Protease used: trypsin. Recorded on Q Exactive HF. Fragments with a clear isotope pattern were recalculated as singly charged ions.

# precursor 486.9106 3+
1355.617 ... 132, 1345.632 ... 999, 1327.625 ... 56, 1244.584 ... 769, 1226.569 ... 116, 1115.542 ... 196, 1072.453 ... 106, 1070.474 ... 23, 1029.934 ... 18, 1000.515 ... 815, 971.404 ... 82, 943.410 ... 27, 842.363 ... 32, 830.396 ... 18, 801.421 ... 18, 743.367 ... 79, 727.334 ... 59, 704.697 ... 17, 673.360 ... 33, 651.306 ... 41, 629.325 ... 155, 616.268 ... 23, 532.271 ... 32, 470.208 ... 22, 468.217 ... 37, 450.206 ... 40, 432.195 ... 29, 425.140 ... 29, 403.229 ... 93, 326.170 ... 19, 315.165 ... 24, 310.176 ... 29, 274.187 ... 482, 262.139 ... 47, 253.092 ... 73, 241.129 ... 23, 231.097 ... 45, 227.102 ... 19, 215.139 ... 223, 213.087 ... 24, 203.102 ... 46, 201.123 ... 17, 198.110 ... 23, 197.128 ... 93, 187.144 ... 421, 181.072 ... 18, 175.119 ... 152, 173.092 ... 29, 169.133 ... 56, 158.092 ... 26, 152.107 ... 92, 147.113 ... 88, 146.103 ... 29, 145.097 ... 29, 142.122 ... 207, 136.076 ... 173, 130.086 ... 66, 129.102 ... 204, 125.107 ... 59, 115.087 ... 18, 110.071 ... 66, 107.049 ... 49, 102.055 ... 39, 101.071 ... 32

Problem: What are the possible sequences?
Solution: LTEDTRNPEEVR [very high, 99%]

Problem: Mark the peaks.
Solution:
y1 175.119
y2 274.187
y3 403.229
y4 532.271
y5 629.325
y5(2+) 315.165
y6 743.367
y8 1000.515
y9 1115.542
y10 1244.584
y11 1345.632
b2 215.139
b7 830.396
y1-NH3 158.092
y10-H2O 1226.569
y11-H2O 1327.625
b2-H2O 197.128
b3-H2O 326.170
a2 187.144
internal-TE-CO 203.102
internal-TE-H2O 213.087
internal-PE 227.102
internal-TE 231.097
E immonium 102.055

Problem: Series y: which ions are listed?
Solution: y1, y2, y3, y4, y5, y6, y8, y9, y10 and y11.

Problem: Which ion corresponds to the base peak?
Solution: That's y11 at m/z 1345.632, in other words the last 11 residues (TEDTRNPEEVR), charge 1+.

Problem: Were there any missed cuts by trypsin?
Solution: 1; cleavage was missed after R6.

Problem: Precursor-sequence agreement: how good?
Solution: Since the calculated m/z is 486.9110, the error works out to -0.7 ppm.